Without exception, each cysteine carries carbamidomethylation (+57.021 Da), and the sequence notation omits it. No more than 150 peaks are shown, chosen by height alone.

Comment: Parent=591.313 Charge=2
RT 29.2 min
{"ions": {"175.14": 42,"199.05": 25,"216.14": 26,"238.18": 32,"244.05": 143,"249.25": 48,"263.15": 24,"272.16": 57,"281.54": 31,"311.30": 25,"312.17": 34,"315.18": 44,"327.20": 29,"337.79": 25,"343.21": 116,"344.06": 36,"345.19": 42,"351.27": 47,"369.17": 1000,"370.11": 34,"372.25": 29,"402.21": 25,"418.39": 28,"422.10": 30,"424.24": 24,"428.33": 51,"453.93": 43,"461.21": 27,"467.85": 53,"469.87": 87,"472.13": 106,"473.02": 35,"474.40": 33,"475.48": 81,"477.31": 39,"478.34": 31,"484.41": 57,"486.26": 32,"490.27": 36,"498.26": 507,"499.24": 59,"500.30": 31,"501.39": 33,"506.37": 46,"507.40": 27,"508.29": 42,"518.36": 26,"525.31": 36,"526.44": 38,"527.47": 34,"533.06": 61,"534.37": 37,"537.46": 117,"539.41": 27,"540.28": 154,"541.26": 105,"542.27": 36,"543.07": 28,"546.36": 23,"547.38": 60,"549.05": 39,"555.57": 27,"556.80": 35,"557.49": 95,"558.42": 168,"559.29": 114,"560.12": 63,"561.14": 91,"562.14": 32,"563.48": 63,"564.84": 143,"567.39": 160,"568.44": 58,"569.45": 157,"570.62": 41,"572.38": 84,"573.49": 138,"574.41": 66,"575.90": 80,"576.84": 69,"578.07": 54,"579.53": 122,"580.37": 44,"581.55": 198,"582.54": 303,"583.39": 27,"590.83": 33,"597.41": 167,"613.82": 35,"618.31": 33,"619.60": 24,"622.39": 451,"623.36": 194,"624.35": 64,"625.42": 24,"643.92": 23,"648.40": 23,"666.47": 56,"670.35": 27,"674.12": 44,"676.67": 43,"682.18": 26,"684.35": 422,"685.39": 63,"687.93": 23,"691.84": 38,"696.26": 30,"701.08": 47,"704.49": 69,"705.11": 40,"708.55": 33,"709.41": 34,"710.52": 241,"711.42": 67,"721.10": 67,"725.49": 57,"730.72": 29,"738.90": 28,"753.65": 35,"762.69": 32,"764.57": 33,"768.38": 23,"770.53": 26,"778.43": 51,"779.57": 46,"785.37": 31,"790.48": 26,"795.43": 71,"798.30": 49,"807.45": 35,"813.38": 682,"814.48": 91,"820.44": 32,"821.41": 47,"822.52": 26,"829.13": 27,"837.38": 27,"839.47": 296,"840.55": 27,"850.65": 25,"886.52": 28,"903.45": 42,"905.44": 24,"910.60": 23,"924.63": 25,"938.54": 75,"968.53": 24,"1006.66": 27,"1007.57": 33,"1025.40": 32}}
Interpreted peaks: 175.14: y1 | 272.16: y2 | 369.17: y3 | 498.26: y4 | 597.41: y5 | 710.52: y6 | 839.47: y7 | 938.54: y8 | 469.87: y8²⁺ | 244.05: b3 | 343.21: b4 | 472.13: b5 | 684.35: b7 | 813.38: b8 | 1007.57: b10 | 821.41: y7-H2O | 795.43: b8-H2O | 315.18: a4 | 582.54: precursor-H2O²⁺ | 370.11: y3 13C | 473.02: b5 13C | 499.24: y4 13C | 685.39: b7 13C | 711.42: y6 13C | 814.48: b8 13C | 840.55: y7 13C
Call: DGAVELVEPPR - 99%
Elemental formula: C51H84N14O18 | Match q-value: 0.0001 | Neutral mass: 1180.611 Da

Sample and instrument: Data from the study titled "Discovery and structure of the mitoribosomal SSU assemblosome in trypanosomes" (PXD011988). Sample species: Trypanosoma brucei brucei TREU927. The sample: strain: TREU927; material: affinity-purified mitoribosomal small subunit assembly intermediate. The protease here was trypsin. Acquisition instrument: LTQ Orbitrap Elite. Fragment m/z values are accurate only to about 0.5.